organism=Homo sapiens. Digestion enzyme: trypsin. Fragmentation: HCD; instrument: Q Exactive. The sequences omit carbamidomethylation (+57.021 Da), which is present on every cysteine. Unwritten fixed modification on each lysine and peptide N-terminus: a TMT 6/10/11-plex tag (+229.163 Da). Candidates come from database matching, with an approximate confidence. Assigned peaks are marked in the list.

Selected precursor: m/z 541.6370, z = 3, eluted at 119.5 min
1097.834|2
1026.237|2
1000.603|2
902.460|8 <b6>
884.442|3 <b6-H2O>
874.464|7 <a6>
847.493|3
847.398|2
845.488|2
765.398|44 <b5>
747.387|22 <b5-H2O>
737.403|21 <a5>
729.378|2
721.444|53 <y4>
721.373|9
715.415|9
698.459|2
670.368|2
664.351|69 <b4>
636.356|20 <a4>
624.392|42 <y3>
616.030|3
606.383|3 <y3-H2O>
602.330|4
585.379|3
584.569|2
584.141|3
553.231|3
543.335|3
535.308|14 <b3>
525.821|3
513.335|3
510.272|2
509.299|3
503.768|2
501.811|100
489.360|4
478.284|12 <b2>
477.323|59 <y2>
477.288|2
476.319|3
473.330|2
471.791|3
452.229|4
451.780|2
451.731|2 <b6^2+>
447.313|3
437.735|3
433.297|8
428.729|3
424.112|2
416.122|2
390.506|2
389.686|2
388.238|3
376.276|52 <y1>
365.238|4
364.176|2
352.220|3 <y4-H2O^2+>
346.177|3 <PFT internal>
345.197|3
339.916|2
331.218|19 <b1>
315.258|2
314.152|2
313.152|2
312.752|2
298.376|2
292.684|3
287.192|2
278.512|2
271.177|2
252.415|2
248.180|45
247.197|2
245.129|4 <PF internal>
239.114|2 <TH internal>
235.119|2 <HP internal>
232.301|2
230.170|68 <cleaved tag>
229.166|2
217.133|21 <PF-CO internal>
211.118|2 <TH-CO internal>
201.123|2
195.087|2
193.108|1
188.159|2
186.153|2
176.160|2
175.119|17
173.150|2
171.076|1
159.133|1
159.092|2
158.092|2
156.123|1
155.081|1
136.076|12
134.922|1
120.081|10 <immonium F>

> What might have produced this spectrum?
TFGETHPFTK (confidence 0.99)

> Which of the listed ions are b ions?
b1, b2, b3, b4, b5 and b6.

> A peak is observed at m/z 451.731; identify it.
The annotation at m/z 451.731 is b6^2+, which stands for the first 6 residues (TFGETH), charge 2+.